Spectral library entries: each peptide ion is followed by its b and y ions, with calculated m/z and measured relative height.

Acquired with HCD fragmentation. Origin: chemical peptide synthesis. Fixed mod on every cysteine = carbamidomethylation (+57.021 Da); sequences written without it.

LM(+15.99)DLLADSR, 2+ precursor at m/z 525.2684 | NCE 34
175.119,72 = y1;261.127,220 = b2;262.151,930 = y2;337.695,2 = y6++;376.154,490 = b3;377.178,91 = y3;448.215,311 = y4;468.726,31 = y8++;
489.238,83 = b4;561.299,509 = y5;602.322,9 = b5;674.383,327 = y6;789.410,999 = y7;936.445,105 = y8

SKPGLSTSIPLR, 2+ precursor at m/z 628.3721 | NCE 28
175.119,12 = y1;216.134,186 = b2;313.187,4 = b3;370.208,1 = b4;385.256,59 = y3;443.771,2 = y8++;483.293,13 = b5;498.340,15 = y4;
520.809,999 = y10++;570.325,6 = b6;584.856,29 = y11++;585.372,46 = y5;671.372,3 = b7;686.420,48 = y6;758.404,3 = b8;773.452,123 = y7;
871.488,13 = b9;886.536,30 = y8;943.557,66 = y9;1040.610,502 = y10;1081.625,5 = b11

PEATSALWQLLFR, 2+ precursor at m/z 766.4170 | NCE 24
175.119,229 = y1;227.103,654 = b2;298.140,680 = b3;322.187,307 = y2;399.187,312 = b4;435.271,166 = y3;486.219,192 = b5;548.355,259 = y4;
557.257,249 = b6;670.341,354 = b7;676.414,367 = y5;856.420,85 = b8;862.493,999 = y6;975.577,720 = y7;984.479,80 = b9;1046.615,540 = y8;
1097.563,95 = b10;1133.647,573 = y9;1210.647,120 = b11;1234.694,568 = y10;1305.731,788 = y11;1357.715,77 = b12;1434.774,170 = y12

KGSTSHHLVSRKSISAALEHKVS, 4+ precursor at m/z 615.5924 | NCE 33
106.050,205 = y1;186.124,116 = b2;205.118,94 = y2;333.213,291 = y3;356.703,56 = y6++;368.180,417 = b7++;392.222,54 = y7++;424.722,264 = b8++;
470.272,219 = y4;506.955,80 = b14+++;559.645,69 = b16+++;583.324,276 = b17+++;595.823,69 = b11++;598.294,538 = b6;621.018,113 = b18+++;621.358,424 = y17+++;
664.032,202 = b19+++;709.719,999 = b20+++;752.417,185 = b21+++;758.749,131 = y21+++;777.756,237 = y22+++;806.462,257 = y15++;863.005,338 = y16++;874.482,98 = b17++;
931.534,251 = y17++;995.545,168 = b19++

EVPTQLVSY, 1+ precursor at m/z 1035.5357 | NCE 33
182.081,66 = y1;229.118,317 = b2;269.113,332 = y2;326.171,136 = b3;368.182,53 = y3;427.219,41 = b4;555.277,385 = b5;609.324,121 = y5;
668.361,999 = b6;767.430,103 = b7;807.425,266 = y7;854.462,33 = b8

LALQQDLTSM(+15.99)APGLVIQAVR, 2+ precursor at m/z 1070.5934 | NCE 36
175.119,314 = y1;185.128,380 = b2;274.187,78 = y2;298.213,121 = b3;345.224,141 = y3;426.271,84 = b4;473.283,204 = y4;512.319,33 = y10++;
554.330,34 = b5;586.367,270 = y5;669.357,76 = b6;685.436,192 = y6;782.441,14 = b7;798.520,35 = y7;855.541,75 = y8;883.488,11 = b8;
952.594,999 = y9;1023.631,434 = y10;1170.666,49 = y11;1257.698,105 = y12;1358.746,97 = y13;1471.830,25 = y14;1586.857,25 = y15;1714.916,13 = y16

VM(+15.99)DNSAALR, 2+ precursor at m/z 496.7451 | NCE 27
175.119,74 = y1;247.111,269 = b2;288.203,53 = y2;359.240,85 = y3;362.138,54 = b3;430.277,93 = y4;447.211,386 = y8++;476.181,21 = b4;
517.309,132 = y5;563.213,12 = b5;631.352,193 = y6;705.287,6 = b7;746.379,999 = y7;893.415,170 = y8

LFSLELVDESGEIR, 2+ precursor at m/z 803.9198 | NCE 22
175.119,102 = y1;261.160,284 = b2;288.203,125 = y2;348.192,214 = b3;417.246,55 = y3;452.722,3 = y8++;461.276,76 = b4;474.267,205 = y4;
509.264,6 = y9++;561.299,241 = y5;573.786,24 = y10++;590.318,291 = b5;630.328,40 = y11++;673.844,123 = y12++;690.342,198 = y6;703.403,300 = b6;
747.378,63 = y13++;802.471,292 = b7;805.369,999 = y7;904.437,713 = y8;917.498,75 = b8;1017.521,527 = y9;1046.540,50 = b9;1133.573,53 = b10;
1146.564,359 = y10;1190.594,10 = b11;1259.648,90 = y11;1319.637,35 = b12;1346.680,268 = y12;1432.721,26 = b13;1493.748,8 = y13

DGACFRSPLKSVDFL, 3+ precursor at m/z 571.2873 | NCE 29
132.102,943 = y1;173.056,340 = b2;244.093,177 = b3;279.170,253 = y2;354.150,37 = b6++;394.197,30 = y3;566.782,75 = b10++;581.335,77 = y10++;
610.298,124 = b11++;654.869,153 = y11++;659.832,173 = b12++;707.293,66 = b6;717.346,999 = b13++;734.884,433 = y12++;770.403,264 = y13++;790.880,186 = b14++;
794.325,115 = b7;798.914,56 = y14++;1004.462,232 = b9

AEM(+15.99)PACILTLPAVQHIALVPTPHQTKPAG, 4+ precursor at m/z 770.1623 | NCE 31
201.087,546 = b2;244.129,416 = y3;348.122,632 = b3;369.698,81 = y7++;372.224,104 = y4;418.225,406 = y8++;445.175,62 = b4;473.272,98 = y5;
516.212,118 = b5;517.275,300 = y10++;522.963,46 = y15+++;566.809,67 = y11++;601.330,123 = y6;622.351,40 = y18+++;654.702,216 = y19+++;658.870,50 = y13++;
676.243,106 = b6;692.397,62 = y20+++;726.079,43 = y21+++;738.389,107 = y7;763.774,51 = y22+++;783.941,140 = y15++;789.327,83 = b7;835.442,383 = y8;
854.812,40 = y24+++;897.505,46 = y17++;910.842,37 = y26+++;936.490,72 = y9;981.550,786 = y19++;1033.542,999 = y10;1038.092,112 = y20++;1088.615,269 = y21++;
1132.611,164 = y11;1145.157,232 = y22++;1245.695,102 = y12;1316.732,334 = y13;1429.816,79 = y14;1566.875,57 = y15

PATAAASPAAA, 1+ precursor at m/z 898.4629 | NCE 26
169.097,74 = b2;270.145,144 = b3;329.182,288 = y4;341.182,162 = b4;412.219,336 = b5;416.214,265 = y5;483.256,452 = b6;487.251,32 = y6;
558.288,41 = y7;570.288,999 = b7;629.325,36 = y8;667.341,84 = b8;738.378,196 = b9;809.415,320 = b10

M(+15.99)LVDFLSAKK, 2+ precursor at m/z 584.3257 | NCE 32
147.113,145 = y1;261.127,656 = b2;275.208,169 = y2;346.245,114 = y3;347.218,4 = y6++;360.195,484 = b3;404.732,8 = y7++;433.277,259 = y4;
454.266,62 = y8++;475.222,78 = b4;510.808,22 = y9++;546.361,178 = y5;622.291,31 = b5;693.429,300 = y6;735.375,16 = b6;808.456,868 = y7;
822.407,6 = b7;893.444,6 = b8;907.525,999 = y8;1020.609,150 = y9

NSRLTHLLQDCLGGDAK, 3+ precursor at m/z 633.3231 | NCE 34
147.113,615 = y1;218.150,472 = y2;333.177,156 = y3;355.191,961 = b6++;390.198,63 = y4;411.733,581 = b7++;447.220,319 = y5;468.275,145 = b8++;
471.267,59 = b4;532.304,147 = b9++;560.304,133 = y6;572.315,328 = b5;589.817,273 = b10++;595.298,49 = y11++;669.833,152 = b11++;709.374,999 = b6;
720.334,240 = y7;726.375,72 = b12++;754.886,59 = b13++;822.458,257 = b7;835.361,178 = y8;840.910,145 = b15++;876.428,66 = b16++;935.542,193 = b8;
963.420,237 = y9;1076.504,304 = y10;1178.628,65 = b10;1189.588,59 = y11